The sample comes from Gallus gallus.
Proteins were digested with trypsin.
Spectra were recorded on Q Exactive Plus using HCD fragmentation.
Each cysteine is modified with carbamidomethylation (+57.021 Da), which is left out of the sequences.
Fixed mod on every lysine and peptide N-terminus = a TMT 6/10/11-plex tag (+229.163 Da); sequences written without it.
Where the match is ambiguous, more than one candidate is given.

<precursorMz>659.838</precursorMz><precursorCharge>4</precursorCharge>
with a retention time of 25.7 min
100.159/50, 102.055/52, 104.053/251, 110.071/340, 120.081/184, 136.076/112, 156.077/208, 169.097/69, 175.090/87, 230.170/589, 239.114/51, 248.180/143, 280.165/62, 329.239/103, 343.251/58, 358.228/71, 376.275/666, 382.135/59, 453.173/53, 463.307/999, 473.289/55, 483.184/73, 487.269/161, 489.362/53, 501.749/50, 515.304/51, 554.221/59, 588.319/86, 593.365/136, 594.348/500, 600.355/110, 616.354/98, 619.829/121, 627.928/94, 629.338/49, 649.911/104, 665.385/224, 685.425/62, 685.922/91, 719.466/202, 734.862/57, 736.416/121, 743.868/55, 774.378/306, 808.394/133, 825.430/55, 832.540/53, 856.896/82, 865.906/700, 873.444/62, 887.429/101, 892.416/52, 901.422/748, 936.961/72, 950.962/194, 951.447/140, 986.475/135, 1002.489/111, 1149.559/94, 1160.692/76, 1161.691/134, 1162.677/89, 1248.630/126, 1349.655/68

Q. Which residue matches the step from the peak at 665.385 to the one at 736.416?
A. The match is alanine (A): gap 71.031, residue mass 71.037.

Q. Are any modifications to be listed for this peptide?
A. None.

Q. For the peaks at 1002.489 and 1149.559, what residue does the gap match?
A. Gap 147.070: phenylalanine (F), residue mass 147.068.

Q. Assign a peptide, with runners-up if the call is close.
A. ATGEADVEFVTHEDAVAAMSK (99%)

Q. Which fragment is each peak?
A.
102.06	imm E
104.05	imm M
110.07	imm H
120.08	imm F
230.17	cleaved tag
239.11	internal TH
376.28	y_1
382.14	internal HED
453.17	internal HEDA
463.31	y_2
483.18	internal THED
588.32	b_4
594.35	y_3
665.39	y_4
734.86	b_12-18^2+
736.42	y_5
743.87	b_12^2+
774.38	b_6
808.39	b_13^2+
856.90	b_14-18^2+
865.91	b_14^2+
873.44	b_7
892.42	b_15-18^2+
901.42	b_15^2+
950.96	b_16^2+
986.48	b_17^2+
1002.49	b_8
1149.56	b_9
1248.63	b_10
1349.66	b_11

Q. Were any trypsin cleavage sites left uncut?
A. No missed cleavages.

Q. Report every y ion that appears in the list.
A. y1, y2, y3, y4 and y5.

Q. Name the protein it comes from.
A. RRM domain-containing protein (RCJMB04_21b18, Q5F3D2), residues 236 to 256 (shared; other genes: 1).